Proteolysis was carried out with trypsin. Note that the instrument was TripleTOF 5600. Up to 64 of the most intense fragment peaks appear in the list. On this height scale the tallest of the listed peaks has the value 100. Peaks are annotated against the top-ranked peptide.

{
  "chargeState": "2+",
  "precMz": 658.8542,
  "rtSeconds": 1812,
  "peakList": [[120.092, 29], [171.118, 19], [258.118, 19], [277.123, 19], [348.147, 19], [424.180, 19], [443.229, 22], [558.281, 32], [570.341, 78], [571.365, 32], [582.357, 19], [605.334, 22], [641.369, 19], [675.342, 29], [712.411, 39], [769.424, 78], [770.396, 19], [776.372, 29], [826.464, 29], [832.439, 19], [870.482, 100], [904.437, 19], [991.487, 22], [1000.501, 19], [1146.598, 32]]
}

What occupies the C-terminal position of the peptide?
Arginine, symbol R.

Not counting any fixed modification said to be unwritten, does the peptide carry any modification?
No reportable modification.

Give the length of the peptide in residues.
13 residues long.

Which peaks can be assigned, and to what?
171.118 (b2), 277.123 (internal-FE), 570.341 (y5), 641.369 (y6), 712.411 (y7), 769.424 (y8), 870.482 (y9), 1146.598 (y11)

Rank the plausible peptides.
VAFETGAAPIANR
Confidence: confident, 99%
Alternative assignments: -
Another precursor seems to contribute: DAAGKAQETLSQTADAAAEK (3+), giving 443.229 (b5), 675.342 (y7), 776.372 (y8), 904.437 (y9), 991.487 (y10)